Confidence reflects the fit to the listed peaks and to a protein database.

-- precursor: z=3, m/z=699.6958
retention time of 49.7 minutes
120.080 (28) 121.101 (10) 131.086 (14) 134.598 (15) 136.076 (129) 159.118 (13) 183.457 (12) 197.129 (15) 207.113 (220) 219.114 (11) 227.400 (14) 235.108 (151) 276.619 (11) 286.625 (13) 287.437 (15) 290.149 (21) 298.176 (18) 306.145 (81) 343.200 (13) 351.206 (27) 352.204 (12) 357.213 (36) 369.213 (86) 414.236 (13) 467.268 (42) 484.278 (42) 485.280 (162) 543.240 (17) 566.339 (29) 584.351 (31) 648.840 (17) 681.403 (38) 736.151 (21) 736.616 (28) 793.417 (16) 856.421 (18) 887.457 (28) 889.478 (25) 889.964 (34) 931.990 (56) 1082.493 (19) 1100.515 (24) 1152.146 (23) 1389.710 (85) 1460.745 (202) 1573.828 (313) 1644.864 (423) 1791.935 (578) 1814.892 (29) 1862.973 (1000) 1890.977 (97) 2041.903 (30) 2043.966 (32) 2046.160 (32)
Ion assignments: immonium F (120.080), immonium Y (136.076), a2 (207.113), internal-AF (219.114), b2 (235.108), internal-AFA (290.149), b3 (306.145), y17^2 (931.990), y12 (1389.710), y13 (1460.745), y14 (1573.828), y15 (1644.864), y16 (1791.935), y17 (1862.973), b17 (1890.977)
Best candidate: AYAFALAGNQERRTEVLTS (confidence 90%)
Elemental formula: C91H145N27O30
Theoretical neutral mass: 2096.0651 Da
Error: +0.2 ppm
Cleavages seen: 7 of 18
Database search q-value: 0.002
Source protein: Alpha-2-macroglobulin (A2M, Q7SIH1)
Residues whose order the peaks leave open: A1-Y2, G8-L17, T18-S19

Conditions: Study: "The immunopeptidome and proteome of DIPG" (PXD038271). The sample material stems from Homo sapiens. The peptides were not produced by a protease digestion step.